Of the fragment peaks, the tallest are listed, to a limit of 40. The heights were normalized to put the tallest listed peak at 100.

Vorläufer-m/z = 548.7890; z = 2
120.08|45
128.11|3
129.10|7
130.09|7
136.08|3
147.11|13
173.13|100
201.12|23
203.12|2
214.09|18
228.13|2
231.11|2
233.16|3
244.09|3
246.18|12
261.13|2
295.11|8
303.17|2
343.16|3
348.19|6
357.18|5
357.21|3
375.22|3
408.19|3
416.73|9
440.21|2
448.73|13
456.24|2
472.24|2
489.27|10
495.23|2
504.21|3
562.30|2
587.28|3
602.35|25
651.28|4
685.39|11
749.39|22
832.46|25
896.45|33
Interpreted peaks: y1 +K (147.11) | y2 +V (246.18) | y3 +E (375.22) | y4 +N (489.27) | y5 +L (602.35) | y6 +M(+15.99) (749.39) | y7 +F (896.45) | y7^2 (448.73) | b2 +SL (201.12) | b3 +F (348.19) | b4 +M(+15.99) (495.23) | y1-18 (129.10) | y1-17 (130.09) | y3-18 (357.21) | y4-17 (472.24) | y6-64 (685.39) | y7-64 (832.46) | y7-64^2 (416.73) | y7-17^2 (440.21) | a2 (173.13) | internal LN (228.13) | internal NE (244.09) | internal M(+15.99)L (261.13) | internal FM(+15.99) (295.11) | internal NEV (343.16) | internal LNE (357.18) | internal LFM(+15.99) (408.19) | internal LNEV (456.24) | internal M(+15.99)LNE (504.21) | immonium F (120.08)
Top hit: SLFM(+15.99)LNEVK
Conf.: 0.99
Other possibilities: none
Calculated mass: 1095.5634 Da
Mass error: +0.0 ppm
Bond coverage: 7 of 8
Source protein: Kininogen-1 (KNG1, P01042)
Position in protein: 175-183
Observed mass: 1095.563 Da
Residues the ladder does not order: S1-L2

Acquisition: Material from Homo sapiens was analysed. The sample: extract: depleted plasma, basic reversed-phase peptide fraction; fraction: 3. Method used for fragmentation: HCD.